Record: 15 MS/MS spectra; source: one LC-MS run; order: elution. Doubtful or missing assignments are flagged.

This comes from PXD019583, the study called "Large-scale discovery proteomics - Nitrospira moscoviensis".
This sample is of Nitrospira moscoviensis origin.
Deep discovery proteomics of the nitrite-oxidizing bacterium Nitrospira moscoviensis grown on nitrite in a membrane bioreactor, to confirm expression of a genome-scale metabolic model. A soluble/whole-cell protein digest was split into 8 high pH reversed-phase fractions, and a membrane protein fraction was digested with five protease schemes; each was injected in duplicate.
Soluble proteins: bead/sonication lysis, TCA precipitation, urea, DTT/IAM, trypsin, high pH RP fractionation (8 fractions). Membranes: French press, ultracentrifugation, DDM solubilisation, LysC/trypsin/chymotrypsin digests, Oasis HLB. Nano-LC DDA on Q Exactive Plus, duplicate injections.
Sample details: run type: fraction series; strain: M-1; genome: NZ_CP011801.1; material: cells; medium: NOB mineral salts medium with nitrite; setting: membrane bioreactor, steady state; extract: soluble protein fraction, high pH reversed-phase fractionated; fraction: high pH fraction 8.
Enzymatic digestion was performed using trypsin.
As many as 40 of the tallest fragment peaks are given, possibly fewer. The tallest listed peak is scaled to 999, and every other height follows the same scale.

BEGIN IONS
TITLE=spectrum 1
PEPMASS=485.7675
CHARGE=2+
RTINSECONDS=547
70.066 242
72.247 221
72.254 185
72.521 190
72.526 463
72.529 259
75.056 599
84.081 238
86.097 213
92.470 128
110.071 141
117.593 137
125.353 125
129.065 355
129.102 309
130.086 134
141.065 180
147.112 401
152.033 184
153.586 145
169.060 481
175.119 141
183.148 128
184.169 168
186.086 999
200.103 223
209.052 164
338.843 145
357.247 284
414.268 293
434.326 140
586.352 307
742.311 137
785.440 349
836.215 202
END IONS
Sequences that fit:
1. GQAQTAGPIK (confidence 0.99)
Calculated monoisotopic mass: 969.5243 Da | Cleavages seen: 5 of 9 | Species: Nitrospira moscoviensis | Order not fixed by the main ion series: G1-Q2, A3-Q4, T5-A6, P8-I9
Annotated peaks:
mz,ion
147.112,y1
357.247,y3
414.268,y4
586.352,y6
785.440,y8
186.086,b2
129.102,y1-H2O
130.086,y1-NH3
169.060,b2-NH3
129.065,internal AG
200.103,internal QA
70.066,P immonium
84.081,K-NH3 immonium
86.097,L/I immonium

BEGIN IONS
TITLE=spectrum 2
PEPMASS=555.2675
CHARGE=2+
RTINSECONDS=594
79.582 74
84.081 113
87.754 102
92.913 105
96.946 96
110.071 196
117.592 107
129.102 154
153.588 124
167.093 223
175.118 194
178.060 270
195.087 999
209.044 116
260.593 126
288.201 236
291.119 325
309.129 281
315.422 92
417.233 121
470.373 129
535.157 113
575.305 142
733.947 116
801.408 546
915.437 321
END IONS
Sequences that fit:
1. GHNPETGELR (confidence 0.99)
Calculated monoisotopic mass: 1108.5261 Da | Cleavages seen: 5 of 9 | Species: Nitrospira moscoviensis | Order not fixed by the main ion series: G1-H2, P4-E5, T6-E8
Annotated peaks:
mz,ion
175.118,y1
288.201,y2
575.305,y5
801.408,y7
915.437,y8
195.087,b2
309.129,b3
291.119,b3-H2O
167.093,a2
110.071,H immonium

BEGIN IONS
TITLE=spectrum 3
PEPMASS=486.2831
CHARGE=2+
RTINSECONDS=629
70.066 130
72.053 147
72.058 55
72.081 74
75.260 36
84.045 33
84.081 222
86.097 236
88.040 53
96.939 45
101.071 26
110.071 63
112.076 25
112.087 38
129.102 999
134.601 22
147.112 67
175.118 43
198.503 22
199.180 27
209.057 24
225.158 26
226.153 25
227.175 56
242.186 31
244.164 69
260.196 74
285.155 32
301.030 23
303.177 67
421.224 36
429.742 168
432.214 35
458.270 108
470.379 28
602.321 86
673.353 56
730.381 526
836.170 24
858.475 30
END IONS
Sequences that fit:
1. LKGAGIEAGR (confidence 0.99)
Calculated monoisotopic mass: 970.5560 Da | Cleavages seen: 7 of 9 | Species: Nitrospira moscoviensis | Order not fixed by the main ion series: G5-I6, A8-G9
Annotated peaks:
mz,ion
175.118,y1
303.177,y3
432.214,y4
602.321,y6
673.353,y7
730.381,y8
858.475,y9
429.742,y9^2
242.186,b2
421.224,y9-NH3^2
225.158,b2-NH3
84.045,E-H2O immonium
84.081,K-NH3 immonium
86.097,L/I immonium
112.087,R-NH3 immonium

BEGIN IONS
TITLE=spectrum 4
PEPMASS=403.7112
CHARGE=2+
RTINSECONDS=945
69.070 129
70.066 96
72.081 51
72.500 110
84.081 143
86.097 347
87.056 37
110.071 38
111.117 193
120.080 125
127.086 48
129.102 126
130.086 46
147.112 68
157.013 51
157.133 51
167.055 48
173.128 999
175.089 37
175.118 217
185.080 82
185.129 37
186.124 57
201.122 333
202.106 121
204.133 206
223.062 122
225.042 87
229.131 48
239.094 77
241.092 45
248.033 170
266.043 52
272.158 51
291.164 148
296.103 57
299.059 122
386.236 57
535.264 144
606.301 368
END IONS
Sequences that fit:
1. SLAMSAAR (confidence 0.90)
Calculated monoisotopic mass: 805.4116 Da | Cleavages seen: 3 of 7 | Species: Nitrospira moscoviensis | Order not fixed by the main ion series: S1-L2, M4-A7
Annotated peaks:
mz,ion
175.118,y1
535.264,y5
606.301,y6
201.122,b2
272.158,b3
229.131,y2-NH3
173.128,a2
157.133,internal LA-CO
185.129,internal LA
86.097,L/I immonium

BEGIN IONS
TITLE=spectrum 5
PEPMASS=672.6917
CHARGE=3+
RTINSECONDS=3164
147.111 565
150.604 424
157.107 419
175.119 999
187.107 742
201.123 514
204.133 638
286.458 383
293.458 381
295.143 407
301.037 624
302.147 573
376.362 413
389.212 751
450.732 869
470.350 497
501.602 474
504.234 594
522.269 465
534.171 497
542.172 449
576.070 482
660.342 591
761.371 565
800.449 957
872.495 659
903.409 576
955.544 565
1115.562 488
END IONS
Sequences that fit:
1. RAPYTAVLTHGFVVDGQGK (confidence 0.90)
Calculated monoisotopic mass: 2015.0589 Da | Cleavages seen: 7 of 18 | Species: Nitrospira moscoviensis | Order not fixed by the main ion series: R1-A6, V7-L8, H10-V14, G16-Q17
Annotated peaks:
mz,ion
147.111,y1
204.133,y2
389.212,y4
504.234,y5
522.269,y10^2
660.342,b6
872.495,b8
187.107,y2-NH3

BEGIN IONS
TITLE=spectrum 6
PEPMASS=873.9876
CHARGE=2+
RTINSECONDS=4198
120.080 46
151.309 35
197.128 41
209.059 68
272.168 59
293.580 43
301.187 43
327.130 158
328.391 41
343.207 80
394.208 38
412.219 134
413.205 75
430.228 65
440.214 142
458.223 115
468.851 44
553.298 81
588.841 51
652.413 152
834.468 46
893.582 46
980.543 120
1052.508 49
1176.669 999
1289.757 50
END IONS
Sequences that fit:
1. EGTGLIPVAQEPLVAPR (confidence 0.90)
Calculated monoisotopic mass: 1745.9676 Da | Cleavages seen: 6 of 16 | Species: Nitrospira moscoviensis | Order not fixed by the main ion series: E1-L5, P7-V8, A9-E11, P12-V14, P16-R17
Annotated peaks:
mz,ion
272.168,y2
343.207,y3
652.413,y6
980.543,y9
1176.669,y11
588.841,y11^2
1289.757,y12
458.223,b5
327.130,b4-H2O
440.214,b5-H2O
553.298,b6-H2O
430.228,a5
197.128,internal PV

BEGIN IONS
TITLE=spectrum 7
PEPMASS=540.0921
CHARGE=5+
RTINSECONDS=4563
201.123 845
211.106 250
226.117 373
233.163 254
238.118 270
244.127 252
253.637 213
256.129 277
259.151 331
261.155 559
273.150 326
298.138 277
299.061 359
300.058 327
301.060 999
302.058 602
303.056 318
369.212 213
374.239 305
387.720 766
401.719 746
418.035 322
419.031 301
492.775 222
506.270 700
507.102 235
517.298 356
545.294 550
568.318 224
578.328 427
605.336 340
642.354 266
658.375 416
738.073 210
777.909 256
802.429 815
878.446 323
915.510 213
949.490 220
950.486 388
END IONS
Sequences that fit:
1. EVSGIPRPGHIPSAIHVAWNGFLNK (confidence 0.60)
Annotated peaks:
mz,ion
261.155,y2
374.239,y3
578.328,y5
878.446,y7
949.490,y8
244.127,y2-NH3
211.106,b2-H2O
298.138,b3-H2O
201.123,a2
238.118,internal PSA-H2O
256.129,internal PSA
369.212,internal IPSA
506.270,internal PSAIH
545.294,internal PRPGH
605.336,internal PSAIHV
658.375,internal PRPGHI

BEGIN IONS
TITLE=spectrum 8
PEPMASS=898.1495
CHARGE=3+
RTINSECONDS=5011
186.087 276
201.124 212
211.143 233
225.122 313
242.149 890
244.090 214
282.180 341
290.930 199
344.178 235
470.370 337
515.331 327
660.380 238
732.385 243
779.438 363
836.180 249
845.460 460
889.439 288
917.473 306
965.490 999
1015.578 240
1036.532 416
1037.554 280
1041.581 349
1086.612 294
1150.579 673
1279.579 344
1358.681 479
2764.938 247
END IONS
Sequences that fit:
1. LQPGGHLVVNAITLENAGETYQVLR (confidence 0.90)
Calculated monoisotopic mass: 2691.4344 Da | Cleavages seen: 8 of 24 | Species: Nitrospira moscoviensis | Order not fixed by the main ion series: L1-Q2, P3-N10, I12-E15, G18-E19, T20-Y21, Q22-R25
Annotated peaks:
mz,ion
515.331,y4
779.438,y6
965.490,y8
1036.532,y9
1150.579,y10
242.149,b2
1015.578,b10
1086.612,b11
225.122,b2-NH3
186.087,internal NA
244.090,internal EN
344.178,internal TLE

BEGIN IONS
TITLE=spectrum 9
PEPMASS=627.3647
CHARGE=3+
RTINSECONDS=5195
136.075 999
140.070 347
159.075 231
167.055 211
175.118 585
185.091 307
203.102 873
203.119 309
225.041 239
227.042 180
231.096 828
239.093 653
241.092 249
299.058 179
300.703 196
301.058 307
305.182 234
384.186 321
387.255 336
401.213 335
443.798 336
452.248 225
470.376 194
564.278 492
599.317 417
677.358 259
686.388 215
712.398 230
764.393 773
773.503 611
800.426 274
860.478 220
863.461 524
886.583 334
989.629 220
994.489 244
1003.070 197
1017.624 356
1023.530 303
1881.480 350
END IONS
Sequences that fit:
1. LRPPLPVLMVSLYPER (confidence 0.99)
Calculated monoisotopic mass: 1879.0754 Da | Cleavages seen: 8 of 15 | Species: Nitrospira moscoviensis | Order not fixed by the main ion series: L1-V7, P14-E15
Annotated peaks:
mz,ion
175.118,y1
401.213,y3
564.278,y4
677.358,y5
764.393,y6
863.461,y7
994.489,y8
773.503,b7
387.255,b7^2
886.583,b8
443.798,b8^2
1017.624,b9
384.186,y3-NH3
989.629,a9
136.075,Y immonium

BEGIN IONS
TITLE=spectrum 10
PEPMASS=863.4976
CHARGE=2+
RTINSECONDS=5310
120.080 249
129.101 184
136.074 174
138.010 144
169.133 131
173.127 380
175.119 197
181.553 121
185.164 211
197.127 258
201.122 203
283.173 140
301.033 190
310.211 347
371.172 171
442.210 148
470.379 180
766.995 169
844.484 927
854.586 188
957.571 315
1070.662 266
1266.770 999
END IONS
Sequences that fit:
1. SLMGAPVLLPTVSATLR (confidence 0.90)
Calculated monoisotopic mass: 1724.9859 Da | Cleavages seen: 6 of 16 | Species: Nitrospira moscoviensis | Order not fixed by the main ion series: S1-L2, M3-A5, P6-V7, P10-L16
Annotated peaks:
mz,ion
175.119,y1
844.484,y8
957.571,y9
1070.662,y10
1266.770,y12
201.122,b2
371.172,b4-H2O
442.210,b5-H2O
173.127,a2
169.133,internal PV-CO
197.127,internal PV
310.211,internal PVL

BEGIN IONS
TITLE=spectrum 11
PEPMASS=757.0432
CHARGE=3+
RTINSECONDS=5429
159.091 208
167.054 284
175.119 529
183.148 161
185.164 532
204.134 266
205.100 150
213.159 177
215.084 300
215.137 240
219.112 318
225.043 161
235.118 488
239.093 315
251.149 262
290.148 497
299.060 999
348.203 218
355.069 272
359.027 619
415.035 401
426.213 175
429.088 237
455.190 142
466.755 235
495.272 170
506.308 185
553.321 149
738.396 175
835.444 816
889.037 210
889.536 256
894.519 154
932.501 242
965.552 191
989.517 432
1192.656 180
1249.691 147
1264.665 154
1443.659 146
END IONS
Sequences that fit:
1. MTVPHLFPNQDGPPTMALFR (confidence 0.90)
Calculated monoisotopic mass: 2268.1184 Da | Cleavages seen: 6 of 19 | Species: Nitrospira moscoviensis | Order not fixed by the main ion series: M1-D11, T15-M16, A17-F19
Annotated peaks:
mz,ion
175.119,y1
506.308,y4
738.396,y6
835.444,y7
932.501,y8
466.755,y8^2
989.517,y9
495.272,y9^2
215.084,b2-H2O
205.100,a2
348.203,internal PHL
455.190,internal PNQD

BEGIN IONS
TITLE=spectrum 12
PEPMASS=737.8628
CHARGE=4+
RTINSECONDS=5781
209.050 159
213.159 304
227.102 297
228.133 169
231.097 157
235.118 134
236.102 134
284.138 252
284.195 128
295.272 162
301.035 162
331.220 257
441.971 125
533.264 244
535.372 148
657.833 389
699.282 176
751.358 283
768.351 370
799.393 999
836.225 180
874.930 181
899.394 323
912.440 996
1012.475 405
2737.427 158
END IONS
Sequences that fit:
1. SLPHAMMMLIPEPWVANPQMDLDRR (confidence 0.90)
Calculated monoisotopic mass: 2947.4329 Da | Cleavages seen: 7 of 24 | Species: Nitrospira moscoviensis | Order not fixed by the main ion series: S1-M7, P11-E12, P13-W14, V15-D23
Annotated peaks:
mz,ion
331.220,y2
657.833,y11^2
799.393,y13^2
533.264,y13^3
912.440,y15^2
768.351,b7
899.394,b8
1012.475,b9
227.102,internal PE
235.118,internal PH
284.138,internal PW

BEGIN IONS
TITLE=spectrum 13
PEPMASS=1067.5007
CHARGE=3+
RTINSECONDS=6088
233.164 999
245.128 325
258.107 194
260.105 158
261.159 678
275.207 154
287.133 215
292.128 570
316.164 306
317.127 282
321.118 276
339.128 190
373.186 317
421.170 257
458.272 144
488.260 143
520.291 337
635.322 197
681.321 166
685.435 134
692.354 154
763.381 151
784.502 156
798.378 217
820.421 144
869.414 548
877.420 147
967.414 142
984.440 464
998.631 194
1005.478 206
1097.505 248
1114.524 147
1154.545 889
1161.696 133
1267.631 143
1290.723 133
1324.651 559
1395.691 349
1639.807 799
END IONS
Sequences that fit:
1. FLYQEFTGQMMGQPFAGIGIDAYDNMKK (confidence 0.99)
Calculated monoisotopic mass: 3199.4817 Da | Cleavages seen: 14 of 27 | Species: Nitrospira moscoviensis | Order not fixed by the main ion series: F1-L2, Y3-E5, F6-Q9, M10-Q13, P14-F15, G19-I20, N25-M26
Annotated peaks:
mz,ion
275.207,y2
520.291,y4
635.322,y5
798.378,y6
869.414,y7
984.440,y8
1154.545,y10
1267.631,y11
1324.651,y12
1395.691,y13
1639.807,y15
261.159,b2
681.321,b5
1114.524,b9
967.414,y8-NH3
233.164,a2
245.128,internal PF
258.107,internal QE
260.105,internal QM
287.133,internal TGQ
292.128,internal YQ
316.164,internal PFA
317.127,internal GQM
373.186,internal QPF
421.170,internal YQE

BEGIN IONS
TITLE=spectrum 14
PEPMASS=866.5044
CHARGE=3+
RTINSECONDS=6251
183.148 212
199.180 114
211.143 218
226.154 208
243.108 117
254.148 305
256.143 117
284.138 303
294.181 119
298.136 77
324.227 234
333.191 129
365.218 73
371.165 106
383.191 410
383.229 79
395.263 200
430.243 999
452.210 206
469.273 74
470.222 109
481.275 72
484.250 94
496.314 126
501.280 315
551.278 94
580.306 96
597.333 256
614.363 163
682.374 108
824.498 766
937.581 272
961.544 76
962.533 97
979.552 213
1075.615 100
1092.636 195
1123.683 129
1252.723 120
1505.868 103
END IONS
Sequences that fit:
1. ILQNQPLTALPGVESVLPILAPWK (confidence 0.99)
Calculated monoisotopic mass: 2596.4992 Da | Cleavages seen: 12 of 23 | Species: Nitrospira moscoviensis | Order not fixed by the main ion series: I1-N4, P6-A9, P11-V13, S15-V16, P18-I19, W23-K24
Annotated peaks:
mz,ion
333.191,y2
430.243,y3
501.280,y4
614.363,y5
824.498,y7
937.581,y8
1123.683,y10
1252.723,y11
1505.868,y14
469.273,b4
597.333,b5
979.552,b9
1092.636,b10
484.250,y4-NH3
580.306,b5-NH3
961.544,b9-H2O
962.533,b9-NH3
1075.615,b10-NH3
199.180,a2
183.148,internal PL-CO
211.143,internal PL
243.108,internal QN
254.148,internal PGV
256.143,internal PW-CO
284.138,internal PW
324.227,internal LPI
371.165,internal QNQ
383.191,internal PGVE
383.229,internal PLTA
395.263,internal PILA
470.222,internal PGVES
496.314,internal PLTAL

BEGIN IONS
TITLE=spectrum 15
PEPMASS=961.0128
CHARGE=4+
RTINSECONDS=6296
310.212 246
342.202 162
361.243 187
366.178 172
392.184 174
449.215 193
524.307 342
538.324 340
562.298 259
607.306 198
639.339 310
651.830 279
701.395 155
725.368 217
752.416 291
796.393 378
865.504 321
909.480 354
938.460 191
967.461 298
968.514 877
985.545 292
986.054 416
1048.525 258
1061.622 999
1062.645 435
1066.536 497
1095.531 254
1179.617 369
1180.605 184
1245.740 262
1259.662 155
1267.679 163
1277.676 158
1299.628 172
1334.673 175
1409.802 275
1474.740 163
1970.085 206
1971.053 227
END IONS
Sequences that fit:
1. VLTMDLHAGQIQGFFNVPVDHLYALPVLLDYITK (confidence 0.90)
Calculated monoisotopic mass: 3840.0324 Da | Cleavages seen: 12 of 33 | Species: Nitrospira moscoviensis | Order not fixed by the main ion series: V1-G9, G13-V17, P18-Y23, A24-L25, P26-V27, I32-K34
Annotated peaks:
mz,ion
361.243,y3
524.307,y4
639.339,y5
752.416,y6
865.504,y7
1061.622,y9
1245.740,y11
1970.085,y17
985.545,y17^2
1267.679,y22^2
968.514,y25^3
938.460,b9
1066.536,b10
1179.617,b11
1048.525,b10-H2O
310.212,internal LPV
342.202,internal LLD
366.178,internal DLH
449.215,internal PVDH
538.324,internal PVLLD
562.298,internal PVDHL
986.054,y17^2 13C